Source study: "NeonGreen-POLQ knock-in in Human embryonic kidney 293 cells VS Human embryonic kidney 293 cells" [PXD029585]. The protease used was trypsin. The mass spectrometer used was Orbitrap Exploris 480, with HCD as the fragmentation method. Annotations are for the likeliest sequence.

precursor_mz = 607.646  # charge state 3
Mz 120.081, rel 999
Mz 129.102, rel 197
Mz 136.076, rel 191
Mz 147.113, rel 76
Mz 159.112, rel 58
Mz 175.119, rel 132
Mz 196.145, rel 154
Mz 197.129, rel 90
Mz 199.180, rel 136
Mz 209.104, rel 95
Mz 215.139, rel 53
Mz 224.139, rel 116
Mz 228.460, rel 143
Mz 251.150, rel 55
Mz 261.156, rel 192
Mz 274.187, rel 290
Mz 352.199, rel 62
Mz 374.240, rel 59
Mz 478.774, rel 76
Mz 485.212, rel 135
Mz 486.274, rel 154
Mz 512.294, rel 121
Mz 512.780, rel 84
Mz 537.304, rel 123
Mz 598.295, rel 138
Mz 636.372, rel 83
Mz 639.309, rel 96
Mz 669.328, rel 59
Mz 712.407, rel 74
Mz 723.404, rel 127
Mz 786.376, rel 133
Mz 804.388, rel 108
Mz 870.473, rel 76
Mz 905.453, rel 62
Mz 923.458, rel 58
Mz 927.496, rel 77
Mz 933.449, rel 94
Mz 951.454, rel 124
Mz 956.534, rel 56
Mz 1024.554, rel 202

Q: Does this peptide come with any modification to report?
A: No, none to report.

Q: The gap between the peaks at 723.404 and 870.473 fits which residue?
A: Gap of 147.069 observed, consistent with residue mass 147.068 for phenylalanine (F).

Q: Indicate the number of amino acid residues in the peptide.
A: 14 amino acid residues.

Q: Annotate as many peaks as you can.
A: 147.113 = y1 +K, 261.156 = y2 +N, 374.240 = y3 +I, 537.304 = y4 +Y, 636.372 = y5 +V, 723.404 = y6 +S, 870.473 = y7 +F, 804.388 = b6, 951.454 = b7 +F, 129.102 = y1-18, 639.309 = b5-18, 786.376 = b6-18, 933.449 = b7-18, 215.139 = a2, 923.458 = a7, 120.081 = F immonium, 136.076 = Y immonium

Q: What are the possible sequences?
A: ELEREFFFSVYINK (99%)

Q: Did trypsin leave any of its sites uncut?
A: Yes, 1: after R4.

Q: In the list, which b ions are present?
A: b6 and b7.